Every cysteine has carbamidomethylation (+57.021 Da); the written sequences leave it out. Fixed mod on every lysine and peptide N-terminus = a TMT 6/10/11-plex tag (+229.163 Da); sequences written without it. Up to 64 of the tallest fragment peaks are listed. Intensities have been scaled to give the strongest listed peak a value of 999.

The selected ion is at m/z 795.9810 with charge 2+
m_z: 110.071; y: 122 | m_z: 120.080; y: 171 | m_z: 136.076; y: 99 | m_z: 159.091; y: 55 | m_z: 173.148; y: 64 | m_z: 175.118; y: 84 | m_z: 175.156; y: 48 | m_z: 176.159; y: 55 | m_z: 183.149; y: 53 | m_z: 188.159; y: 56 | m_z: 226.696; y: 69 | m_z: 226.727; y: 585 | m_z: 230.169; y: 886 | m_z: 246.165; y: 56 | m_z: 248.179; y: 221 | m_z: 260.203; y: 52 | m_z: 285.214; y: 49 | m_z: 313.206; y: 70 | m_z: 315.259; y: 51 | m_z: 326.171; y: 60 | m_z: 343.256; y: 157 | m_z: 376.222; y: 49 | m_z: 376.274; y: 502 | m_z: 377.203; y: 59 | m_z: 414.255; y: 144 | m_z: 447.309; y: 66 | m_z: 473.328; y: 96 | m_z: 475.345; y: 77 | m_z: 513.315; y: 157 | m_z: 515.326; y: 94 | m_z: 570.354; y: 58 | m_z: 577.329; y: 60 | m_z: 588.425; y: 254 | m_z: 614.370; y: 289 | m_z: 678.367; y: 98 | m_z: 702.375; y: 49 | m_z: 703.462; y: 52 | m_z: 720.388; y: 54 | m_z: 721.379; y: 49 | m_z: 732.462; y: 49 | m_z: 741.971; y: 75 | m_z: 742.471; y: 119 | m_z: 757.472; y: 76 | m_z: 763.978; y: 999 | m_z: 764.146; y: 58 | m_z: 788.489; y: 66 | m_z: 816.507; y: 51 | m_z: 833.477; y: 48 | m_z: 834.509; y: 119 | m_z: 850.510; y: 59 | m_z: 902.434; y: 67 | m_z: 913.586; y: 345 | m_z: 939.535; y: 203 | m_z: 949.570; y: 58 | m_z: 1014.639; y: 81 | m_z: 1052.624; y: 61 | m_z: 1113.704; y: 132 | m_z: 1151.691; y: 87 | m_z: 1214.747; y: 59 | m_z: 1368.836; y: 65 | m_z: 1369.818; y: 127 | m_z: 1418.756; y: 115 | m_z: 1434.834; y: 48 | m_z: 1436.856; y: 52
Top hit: M[Oxidation]TVTPLDLVK (99%)
PTMs: oxidation on M1; Formula: C66[13C]8H129N13[15N]2O20S; Mass error: +0.4 ppm; Explained intensity: 54%; Source protein: Mitochondrial phosphate carrier protein 3, mitochondrial (MPT3, Q9FMU6); Location: 94-103; Organism: Arabidopsis thaliana; Cleavage: one end was not made by the enzyme; Order taken from the database: P5-L6
Annotated peaks: 763.978 precursor-CH4SO 2+; 230.169 whole tag; 376.274 y1; 913.586 y6; 614.370 b4-CH4SO; 588.425 y3; 939.535 b7-CH4SO; 513.315 b3-CH4SO; 414.255 b2-CH4SO; 1113.704 y8; 678.367 b4; 1151.691 b9-CH4SO; 1014.639 y7; 475.345 y2; 1052.624 b8-CH4SO; 577.329 b3; 326.171 PLD internal; 377.203 b1; 1214.747 y9; 703.462 y4

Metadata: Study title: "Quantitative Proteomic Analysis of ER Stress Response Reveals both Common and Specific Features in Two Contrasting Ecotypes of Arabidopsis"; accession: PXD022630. The sample was obtained from Arabidopsis thaliana. Conditions of this sample: material: whole seedlings. The peptides come from proteins digested with trypsin. Mass spectrometer Q Exactive, fragmentation HCD.